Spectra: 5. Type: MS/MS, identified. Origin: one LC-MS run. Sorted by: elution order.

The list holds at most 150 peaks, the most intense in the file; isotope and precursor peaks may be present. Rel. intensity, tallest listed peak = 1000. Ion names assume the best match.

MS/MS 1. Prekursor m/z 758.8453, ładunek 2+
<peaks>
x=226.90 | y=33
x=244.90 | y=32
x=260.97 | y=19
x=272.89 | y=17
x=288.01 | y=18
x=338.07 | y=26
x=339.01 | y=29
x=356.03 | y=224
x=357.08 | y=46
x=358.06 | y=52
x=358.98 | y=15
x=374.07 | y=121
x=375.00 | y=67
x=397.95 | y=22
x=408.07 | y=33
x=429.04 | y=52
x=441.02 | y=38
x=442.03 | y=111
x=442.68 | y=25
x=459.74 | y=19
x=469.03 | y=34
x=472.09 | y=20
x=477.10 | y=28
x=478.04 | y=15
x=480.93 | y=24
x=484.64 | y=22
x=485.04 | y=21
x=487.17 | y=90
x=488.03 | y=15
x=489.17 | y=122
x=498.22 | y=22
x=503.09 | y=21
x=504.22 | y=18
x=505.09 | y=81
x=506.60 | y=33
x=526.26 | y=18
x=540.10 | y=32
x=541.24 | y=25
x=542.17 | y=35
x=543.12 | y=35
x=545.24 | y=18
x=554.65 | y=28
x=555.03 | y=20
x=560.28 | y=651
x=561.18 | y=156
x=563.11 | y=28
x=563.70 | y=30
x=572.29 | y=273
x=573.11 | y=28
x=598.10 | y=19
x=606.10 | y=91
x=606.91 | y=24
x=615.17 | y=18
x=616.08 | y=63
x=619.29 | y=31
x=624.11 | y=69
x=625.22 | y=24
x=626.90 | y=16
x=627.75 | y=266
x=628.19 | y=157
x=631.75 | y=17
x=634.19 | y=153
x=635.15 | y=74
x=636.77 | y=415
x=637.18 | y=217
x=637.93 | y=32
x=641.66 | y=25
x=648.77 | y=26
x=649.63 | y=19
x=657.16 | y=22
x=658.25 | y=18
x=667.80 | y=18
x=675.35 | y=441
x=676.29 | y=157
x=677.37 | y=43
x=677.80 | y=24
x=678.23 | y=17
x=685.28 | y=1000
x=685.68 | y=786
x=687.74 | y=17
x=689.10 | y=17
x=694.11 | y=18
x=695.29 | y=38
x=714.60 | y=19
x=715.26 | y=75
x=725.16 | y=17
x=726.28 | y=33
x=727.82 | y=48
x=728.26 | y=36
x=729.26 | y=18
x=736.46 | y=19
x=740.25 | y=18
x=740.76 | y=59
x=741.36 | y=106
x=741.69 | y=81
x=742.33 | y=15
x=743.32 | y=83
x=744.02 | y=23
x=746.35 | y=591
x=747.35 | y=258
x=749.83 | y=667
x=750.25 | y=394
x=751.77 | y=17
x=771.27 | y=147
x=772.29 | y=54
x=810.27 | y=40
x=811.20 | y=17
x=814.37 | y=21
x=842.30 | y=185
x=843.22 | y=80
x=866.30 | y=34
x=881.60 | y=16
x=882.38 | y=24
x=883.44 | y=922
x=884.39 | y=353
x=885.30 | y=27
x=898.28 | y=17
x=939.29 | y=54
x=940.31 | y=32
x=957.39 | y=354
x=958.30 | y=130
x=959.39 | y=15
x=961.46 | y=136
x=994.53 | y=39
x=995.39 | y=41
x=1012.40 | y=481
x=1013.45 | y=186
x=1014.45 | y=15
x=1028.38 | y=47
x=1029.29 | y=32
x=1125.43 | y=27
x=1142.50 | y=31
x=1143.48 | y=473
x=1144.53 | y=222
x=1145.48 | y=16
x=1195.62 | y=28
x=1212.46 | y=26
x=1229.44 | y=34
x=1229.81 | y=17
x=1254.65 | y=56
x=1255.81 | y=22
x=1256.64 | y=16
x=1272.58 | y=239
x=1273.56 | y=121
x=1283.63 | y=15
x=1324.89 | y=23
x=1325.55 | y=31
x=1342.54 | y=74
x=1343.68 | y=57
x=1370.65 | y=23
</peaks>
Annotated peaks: 489.17 y4+; 560.28 y5+ +A; 675.35 y6+ +D; 746.35 y7+ +A; 883.44 y8+ +H; 1012.40 y9+ +E; 1143.48 y10+ +M; 572.29 y10++; 1272.58 y11+ +E; 636.77 y11++; 685.28 y12++ +P; 374.07 b3+ +FPE; 505.09 b4+ +M; 634.19 b5+ +E; 771.27 b6+ +H; 842.30 b7+ +A; 957.39 b8+ +D; 1028.38 b9+ +A; 1142.50 b10+ +N; 1229.44 b11+ +S; 1342.54 b12+ +I; 728.26 y7-H2O+; 994.53 y9-H2O+; 995.39 y9-NH3+; 627.75 y11-H2O++; 356.03 b3-H2O+; 487.17 b4-H2O+; 939.29 b8-H2O+; 1212.46 b11-NH3+; 1325.55 b12-NH3+; 477.10 a4+; 743.32 a6+; 814.37 a7+; 749.83 prec-H2O++; 357.08 b3-H2O+ M+1; 488.03 b4-H2O+ M+1; 561.18 y5+ M+1; 635.15 b5+ M+1; 676.29 y6+ M+1; 729.26 y7-H2O+ M+1; 747.35 y7+ M+1; 772.29 b6+ M+1; 843.22 b7+ M+1; 884.39 y8+ M+1; 940.31 b8-H2O+ M+1; 958.30 b8+ M+1; 1013.45 y9+ M+1; 1029.29 b9+ M+1; 1144.53 y10+ M+1; 1273.56 y11+ M+1; 1343.68 b12+ M+1
Top candidate: FPEMEHADANSIR (confidence 99%)

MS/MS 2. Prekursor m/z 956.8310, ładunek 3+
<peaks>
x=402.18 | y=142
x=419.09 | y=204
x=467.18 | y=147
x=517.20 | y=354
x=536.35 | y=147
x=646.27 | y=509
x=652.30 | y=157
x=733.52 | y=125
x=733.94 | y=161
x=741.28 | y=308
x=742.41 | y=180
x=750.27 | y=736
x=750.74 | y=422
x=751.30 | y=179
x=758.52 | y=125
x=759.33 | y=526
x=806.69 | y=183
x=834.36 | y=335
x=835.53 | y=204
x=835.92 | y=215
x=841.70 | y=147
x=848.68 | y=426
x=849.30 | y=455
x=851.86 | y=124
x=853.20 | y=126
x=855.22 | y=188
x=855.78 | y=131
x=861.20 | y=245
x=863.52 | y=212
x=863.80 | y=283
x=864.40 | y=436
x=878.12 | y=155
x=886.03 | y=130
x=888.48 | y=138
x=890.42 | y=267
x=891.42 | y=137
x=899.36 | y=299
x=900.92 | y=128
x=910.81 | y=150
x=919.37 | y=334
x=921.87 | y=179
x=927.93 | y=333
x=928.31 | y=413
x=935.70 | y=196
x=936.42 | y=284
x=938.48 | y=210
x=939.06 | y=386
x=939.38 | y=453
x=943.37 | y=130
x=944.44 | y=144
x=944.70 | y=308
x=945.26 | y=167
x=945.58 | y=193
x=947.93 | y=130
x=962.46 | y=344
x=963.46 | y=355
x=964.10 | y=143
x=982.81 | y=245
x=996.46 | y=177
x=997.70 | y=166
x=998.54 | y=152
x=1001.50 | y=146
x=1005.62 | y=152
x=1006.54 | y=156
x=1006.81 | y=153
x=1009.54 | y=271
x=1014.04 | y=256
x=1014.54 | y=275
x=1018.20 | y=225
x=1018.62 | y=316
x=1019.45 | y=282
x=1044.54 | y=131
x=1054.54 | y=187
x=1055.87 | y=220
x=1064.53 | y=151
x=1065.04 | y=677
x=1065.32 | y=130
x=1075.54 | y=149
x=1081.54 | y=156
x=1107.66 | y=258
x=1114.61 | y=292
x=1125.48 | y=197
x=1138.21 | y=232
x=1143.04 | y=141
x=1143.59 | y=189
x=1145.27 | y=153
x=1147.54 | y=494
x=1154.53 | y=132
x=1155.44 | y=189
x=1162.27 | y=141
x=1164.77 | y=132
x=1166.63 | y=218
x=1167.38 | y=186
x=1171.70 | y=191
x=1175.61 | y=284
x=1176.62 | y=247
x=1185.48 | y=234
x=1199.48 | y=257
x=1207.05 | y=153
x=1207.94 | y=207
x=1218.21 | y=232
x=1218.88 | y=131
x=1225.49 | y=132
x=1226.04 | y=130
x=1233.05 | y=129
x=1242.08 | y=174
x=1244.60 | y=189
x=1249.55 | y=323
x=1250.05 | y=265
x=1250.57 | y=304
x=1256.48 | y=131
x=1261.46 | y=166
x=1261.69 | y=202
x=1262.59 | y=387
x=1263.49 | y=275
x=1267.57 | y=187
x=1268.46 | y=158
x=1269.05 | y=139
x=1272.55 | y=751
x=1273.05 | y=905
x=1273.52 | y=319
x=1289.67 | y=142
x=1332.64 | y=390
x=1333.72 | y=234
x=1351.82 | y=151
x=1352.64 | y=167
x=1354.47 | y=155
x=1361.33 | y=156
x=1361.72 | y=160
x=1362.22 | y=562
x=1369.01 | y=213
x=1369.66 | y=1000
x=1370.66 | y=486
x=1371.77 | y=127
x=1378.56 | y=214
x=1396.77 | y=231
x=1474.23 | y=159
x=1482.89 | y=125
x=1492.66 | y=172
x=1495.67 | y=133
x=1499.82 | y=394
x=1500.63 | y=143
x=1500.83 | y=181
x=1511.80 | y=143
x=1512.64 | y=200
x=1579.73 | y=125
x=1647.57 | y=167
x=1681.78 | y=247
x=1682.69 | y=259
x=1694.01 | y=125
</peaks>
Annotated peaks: 419.09 y4+; 834.36 y8+; 962.46 y10+ +GA; 1175.61 y12+ +NV; 1499.82 y15+ +PNL; 750.27 y15++; 864.40 y18++ +GGL; 899.36 y19++ +A; 928.31 y20++ +G; 963.46 y21++ +A; 1014.04 y22++ +T; 1065.04 y23++ +T; 1250.05 y27++; 741.28 b8+; 943.37 b10+ +TT; 1014.54 b11+ +A; 1199.48 b14+ +GAG; 1256.48 b15+ +G; 1369.66 b16+ +L; 733.94 b17++ +P; 1694.01 b19+ +NL; 1018.20 b23++; 1361.72 b30++; 996.46 b11-H2O+; 1125.48 b25++ or b13-NH3+; 742.41 b8+ M+1; 1176.62 y12+ M+1; 1370.66 b16+ M+1; 1500.63 y15+ M+1
Top candidate: INAASANVTTAGAGGLPNLNVGASQTVSGQK (confidence 99%)

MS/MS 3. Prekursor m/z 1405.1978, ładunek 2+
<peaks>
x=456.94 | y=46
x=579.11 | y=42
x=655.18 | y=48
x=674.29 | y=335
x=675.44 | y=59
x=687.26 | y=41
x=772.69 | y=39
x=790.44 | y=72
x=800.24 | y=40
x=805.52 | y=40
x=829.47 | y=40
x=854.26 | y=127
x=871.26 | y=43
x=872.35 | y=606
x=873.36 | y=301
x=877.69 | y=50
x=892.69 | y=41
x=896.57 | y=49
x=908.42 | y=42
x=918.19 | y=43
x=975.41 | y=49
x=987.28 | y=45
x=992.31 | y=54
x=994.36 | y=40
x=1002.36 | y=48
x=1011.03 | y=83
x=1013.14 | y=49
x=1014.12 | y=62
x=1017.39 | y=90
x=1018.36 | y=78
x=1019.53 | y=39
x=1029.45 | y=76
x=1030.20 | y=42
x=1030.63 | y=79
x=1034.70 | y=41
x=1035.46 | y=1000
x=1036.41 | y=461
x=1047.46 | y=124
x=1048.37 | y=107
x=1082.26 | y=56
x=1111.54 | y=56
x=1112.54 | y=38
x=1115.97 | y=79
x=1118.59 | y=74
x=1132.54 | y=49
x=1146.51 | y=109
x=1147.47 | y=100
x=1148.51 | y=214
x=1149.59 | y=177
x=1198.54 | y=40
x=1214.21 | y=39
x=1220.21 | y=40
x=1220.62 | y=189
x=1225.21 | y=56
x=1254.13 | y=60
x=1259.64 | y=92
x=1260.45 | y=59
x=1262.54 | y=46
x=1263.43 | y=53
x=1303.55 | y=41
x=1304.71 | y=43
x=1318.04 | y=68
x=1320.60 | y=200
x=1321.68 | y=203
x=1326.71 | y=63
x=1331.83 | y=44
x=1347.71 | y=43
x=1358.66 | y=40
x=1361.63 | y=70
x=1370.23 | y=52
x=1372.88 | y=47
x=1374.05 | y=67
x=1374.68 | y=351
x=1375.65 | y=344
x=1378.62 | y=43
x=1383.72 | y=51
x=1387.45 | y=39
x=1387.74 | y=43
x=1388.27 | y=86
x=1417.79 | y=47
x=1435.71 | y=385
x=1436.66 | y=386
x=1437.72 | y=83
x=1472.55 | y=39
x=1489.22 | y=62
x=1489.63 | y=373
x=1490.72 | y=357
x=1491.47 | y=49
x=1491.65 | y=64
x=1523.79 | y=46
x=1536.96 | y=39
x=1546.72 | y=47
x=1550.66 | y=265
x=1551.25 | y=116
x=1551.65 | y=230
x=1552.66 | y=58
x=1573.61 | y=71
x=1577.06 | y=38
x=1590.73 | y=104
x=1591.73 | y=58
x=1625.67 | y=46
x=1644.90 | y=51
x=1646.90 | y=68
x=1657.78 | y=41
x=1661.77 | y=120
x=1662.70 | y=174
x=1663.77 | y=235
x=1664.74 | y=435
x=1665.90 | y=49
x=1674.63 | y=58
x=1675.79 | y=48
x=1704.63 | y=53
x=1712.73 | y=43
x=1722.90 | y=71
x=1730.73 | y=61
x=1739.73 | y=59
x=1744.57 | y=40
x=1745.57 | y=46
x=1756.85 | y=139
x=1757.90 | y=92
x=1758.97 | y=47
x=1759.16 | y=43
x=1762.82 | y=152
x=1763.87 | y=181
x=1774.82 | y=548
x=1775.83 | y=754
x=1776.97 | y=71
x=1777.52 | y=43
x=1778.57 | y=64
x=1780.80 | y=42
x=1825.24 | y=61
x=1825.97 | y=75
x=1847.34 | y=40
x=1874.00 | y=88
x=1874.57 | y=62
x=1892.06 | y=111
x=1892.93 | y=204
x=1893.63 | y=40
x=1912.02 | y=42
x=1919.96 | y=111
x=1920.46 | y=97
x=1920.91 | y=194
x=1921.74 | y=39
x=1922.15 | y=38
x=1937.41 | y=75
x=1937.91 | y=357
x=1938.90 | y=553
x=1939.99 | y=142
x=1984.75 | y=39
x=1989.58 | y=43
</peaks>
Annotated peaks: 674.29 y6+; 872.35 y8+ +PT; 1035.46 y9+ +Y; 1148.51 y10+ +I; 1320.60 y12+ +TA; 1435.71 y13+ +D; 1550.66 y14+ +D; 1663.77 y15+ +L; 1762.82 y16+ +V; 1892.06 y17+ +E; 790.44 b7+; 1047.46 b9+ +KE; 1146.51 b10+ +V; 1259.64 b11+ +L; 1374.68 b12+ +D; 1489.63 b13+ +D; 1590.73 b14+ +T; 1661.77 b15+ +A; 1774.82 b16+ +I; 1937.91 b17+ +Y; 1017.39 y9-H2O+; 1029.45 b9-H2O+; 1472.55 b13-NH3+; 1573.61 b14-NH3+; 1756.85 b16-H2O+; 1919.96 b17-H2O+; 1920.91 b17-NH3+; 1118.59 a10+; 675.44 y6+ M+1; 873.36 y8+ M+1; 1036.41 y9+ M+1; 1149.59 y10+ M+1; 1260.45 b11+ M+1; 1321.68 y12+ M+1; 1375.65 b12+ M+1; 1436.66 y13+ M+1; 1490.72 b13+ M+1; 1591.73 b14+ M+1; 1757.90 b16-H2O+ M+1; 1763.87 y16+ M+1; 1921.74 b17-NH3+ M+1
Top candidate: ASQQFLDKEVLDDTAIYPTPEVMAK (confidence 99%)

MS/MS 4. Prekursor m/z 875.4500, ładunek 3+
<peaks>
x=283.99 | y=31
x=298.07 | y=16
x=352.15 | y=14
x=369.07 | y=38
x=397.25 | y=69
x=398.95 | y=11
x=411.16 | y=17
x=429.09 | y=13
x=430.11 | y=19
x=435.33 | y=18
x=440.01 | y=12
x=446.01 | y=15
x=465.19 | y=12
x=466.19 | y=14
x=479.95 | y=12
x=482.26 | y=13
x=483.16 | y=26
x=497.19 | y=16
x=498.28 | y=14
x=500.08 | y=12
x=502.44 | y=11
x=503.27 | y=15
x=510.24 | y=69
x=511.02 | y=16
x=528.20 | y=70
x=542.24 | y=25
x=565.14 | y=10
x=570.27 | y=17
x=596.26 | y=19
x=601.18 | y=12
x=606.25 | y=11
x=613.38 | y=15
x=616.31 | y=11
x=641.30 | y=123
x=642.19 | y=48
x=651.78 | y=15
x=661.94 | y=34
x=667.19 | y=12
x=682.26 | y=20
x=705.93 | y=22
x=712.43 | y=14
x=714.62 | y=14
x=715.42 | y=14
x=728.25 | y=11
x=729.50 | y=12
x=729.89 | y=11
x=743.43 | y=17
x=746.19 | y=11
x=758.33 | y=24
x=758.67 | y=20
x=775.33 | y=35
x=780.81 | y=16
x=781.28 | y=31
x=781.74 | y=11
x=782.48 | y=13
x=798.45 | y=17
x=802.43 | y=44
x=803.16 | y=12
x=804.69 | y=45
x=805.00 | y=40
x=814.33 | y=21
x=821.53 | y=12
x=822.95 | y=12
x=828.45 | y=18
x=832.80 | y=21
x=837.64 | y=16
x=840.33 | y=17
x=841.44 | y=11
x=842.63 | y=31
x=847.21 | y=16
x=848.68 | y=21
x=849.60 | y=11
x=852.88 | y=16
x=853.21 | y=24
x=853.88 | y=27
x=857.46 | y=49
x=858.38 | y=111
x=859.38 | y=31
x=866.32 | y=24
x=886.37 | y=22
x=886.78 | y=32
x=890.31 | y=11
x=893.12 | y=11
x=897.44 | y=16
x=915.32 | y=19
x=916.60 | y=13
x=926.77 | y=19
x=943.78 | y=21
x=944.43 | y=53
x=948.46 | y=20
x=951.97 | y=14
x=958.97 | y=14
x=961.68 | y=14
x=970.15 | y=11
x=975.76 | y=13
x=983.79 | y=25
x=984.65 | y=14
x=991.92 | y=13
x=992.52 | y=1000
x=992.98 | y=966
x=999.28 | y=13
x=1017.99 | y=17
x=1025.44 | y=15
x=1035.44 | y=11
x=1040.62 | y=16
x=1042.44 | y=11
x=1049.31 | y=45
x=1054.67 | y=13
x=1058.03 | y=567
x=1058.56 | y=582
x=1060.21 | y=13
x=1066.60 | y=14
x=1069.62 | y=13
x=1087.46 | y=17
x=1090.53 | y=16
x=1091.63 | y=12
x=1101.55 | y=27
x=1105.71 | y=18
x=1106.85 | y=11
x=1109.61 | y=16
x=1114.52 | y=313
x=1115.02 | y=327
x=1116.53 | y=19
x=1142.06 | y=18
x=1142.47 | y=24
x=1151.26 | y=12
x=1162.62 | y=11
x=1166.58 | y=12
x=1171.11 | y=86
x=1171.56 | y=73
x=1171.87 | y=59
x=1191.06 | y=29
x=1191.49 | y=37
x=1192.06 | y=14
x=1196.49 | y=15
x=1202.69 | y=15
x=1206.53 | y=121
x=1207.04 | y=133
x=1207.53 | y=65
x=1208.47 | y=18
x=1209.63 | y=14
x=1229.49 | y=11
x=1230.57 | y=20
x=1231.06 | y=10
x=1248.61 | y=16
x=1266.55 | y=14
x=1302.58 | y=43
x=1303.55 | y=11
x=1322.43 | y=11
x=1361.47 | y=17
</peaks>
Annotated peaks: 775.33 y7+; 1302.58 y12+; 886.37 y16++; 992.52 y18++ +PD; 1058.03 y19++ +M; 1115.02 y20++ +L; 1171.11 y21++ +L; 1207.04 y22++ +A; 283.99 b3+ +VLA; 397.25 b4+ +L; 510.24 b5+ +L; 641.30 b6+ +M; 1191.06 b22++; 642.19 b6+ M+1; 1303.55 y12+ M+1
Top candidate: VLALLMPDQQGRPDEADFGDIVPK (confidence 99%)

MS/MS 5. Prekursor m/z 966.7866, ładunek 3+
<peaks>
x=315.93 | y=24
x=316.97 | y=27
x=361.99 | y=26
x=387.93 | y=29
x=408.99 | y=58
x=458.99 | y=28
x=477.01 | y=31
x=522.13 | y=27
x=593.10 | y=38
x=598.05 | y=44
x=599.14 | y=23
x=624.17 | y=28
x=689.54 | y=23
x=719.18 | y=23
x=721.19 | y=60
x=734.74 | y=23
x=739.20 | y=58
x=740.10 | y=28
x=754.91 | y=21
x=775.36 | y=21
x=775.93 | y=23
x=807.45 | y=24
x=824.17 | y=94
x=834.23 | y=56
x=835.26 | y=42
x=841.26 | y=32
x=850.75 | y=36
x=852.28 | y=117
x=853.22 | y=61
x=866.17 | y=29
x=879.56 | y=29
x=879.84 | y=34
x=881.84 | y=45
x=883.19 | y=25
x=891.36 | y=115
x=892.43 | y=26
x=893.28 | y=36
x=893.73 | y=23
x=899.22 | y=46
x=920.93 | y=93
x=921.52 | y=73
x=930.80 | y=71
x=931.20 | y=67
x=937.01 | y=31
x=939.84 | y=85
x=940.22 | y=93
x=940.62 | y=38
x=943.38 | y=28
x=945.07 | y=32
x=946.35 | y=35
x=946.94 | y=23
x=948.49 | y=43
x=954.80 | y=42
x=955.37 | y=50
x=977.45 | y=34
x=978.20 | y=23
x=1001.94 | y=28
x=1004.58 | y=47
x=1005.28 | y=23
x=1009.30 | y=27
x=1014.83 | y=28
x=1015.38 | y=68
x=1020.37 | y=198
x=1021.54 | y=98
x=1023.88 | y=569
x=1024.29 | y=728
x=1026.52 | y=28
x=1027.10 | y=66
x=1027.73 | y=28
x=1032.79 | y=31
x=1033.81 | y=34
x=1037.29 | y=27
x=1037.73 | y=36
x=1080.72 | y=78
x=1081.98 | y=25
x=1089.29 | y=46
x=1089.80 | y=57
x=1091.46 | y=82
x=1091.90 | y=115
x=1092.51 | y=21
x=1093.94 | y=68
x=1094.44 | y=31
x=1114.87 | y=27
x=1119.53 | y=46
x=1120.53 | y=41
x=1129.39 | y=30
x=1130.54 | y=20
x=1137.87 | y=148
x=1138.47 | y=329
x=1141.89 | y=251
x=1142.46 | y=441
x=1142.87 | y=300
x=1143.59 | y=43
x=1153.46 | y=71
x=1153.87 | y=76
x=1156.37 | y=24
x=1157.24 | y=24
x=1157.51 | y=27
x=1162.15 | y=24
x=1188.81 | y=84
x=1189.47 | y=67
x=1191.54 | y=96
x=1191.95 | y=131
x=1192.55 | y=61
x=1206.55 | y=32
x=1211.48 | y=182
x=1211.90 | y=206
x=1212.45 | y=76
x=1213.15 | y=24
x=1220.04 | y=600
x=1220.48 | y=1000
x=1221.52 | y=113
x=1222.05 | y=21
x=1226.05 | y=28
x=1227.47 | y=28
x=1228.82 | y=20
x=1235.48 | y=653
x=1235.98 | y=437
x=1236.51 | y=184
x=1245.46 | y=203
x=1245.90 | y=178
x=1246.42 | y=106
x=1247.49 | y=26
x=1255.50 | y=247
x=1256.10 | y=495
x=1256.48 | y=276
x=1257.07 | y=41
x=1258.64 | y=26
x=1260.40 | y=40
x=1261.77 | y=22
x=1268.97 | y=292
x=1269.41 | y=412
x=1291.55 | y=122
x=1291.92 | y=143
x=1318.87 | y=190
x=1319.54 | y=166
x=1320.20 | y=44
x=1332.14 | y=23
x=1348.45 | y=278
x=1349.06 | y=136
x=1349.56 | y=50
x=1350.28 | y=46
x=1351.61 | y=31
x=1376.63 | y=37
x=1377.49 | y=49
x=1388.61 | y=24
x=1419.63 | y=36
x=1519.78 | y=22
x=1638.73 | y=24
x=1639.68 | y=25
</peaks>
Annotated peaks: 891.36 y8+; 1020.37 y9+ +E; 1119.53 y10+ +V; 1206.55 y11+ +S; 1024.29 y19++; 1138.47 y21++ +DI; 1211.90 y22++ +F; 1269.41 y23++ +D; 1318.87 y24++ +V; 624.17 b5+; 739.20 b6+ +D; 852.28 b7+ +I; 940.22 b17++; 1245.46 b23++; 1319.54 b24++ +F; 1188.81 b22++ or y11-H2O+; 740.10 b6+ M+1; 853.22 b7+ M+1; 892.43 y8+ M+1; 1021.54 y9+ M+1; 1120.53 y10+ M+1
Top candidate: DFVDFDIPGAHTDFDSVEGLQAIFDK (confidence 99%)

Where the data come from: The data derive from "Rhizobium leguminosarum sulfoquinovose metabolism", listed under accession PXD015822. Biological source: Rhizobium cf. leguminosarum. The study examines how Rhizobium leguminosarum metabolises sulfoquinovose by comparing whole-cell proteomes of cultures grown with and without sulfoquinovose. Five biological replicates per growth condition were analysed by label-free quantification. Conditions of this sample: material: whole cell lysate; treatment: sulfoquinovose. The digesting enzyme was trypsin. Mass spectrometer LTQ Orbitrap Elite, fragmentation CID. Expect fragment mass errors of up to 0.5 m/z.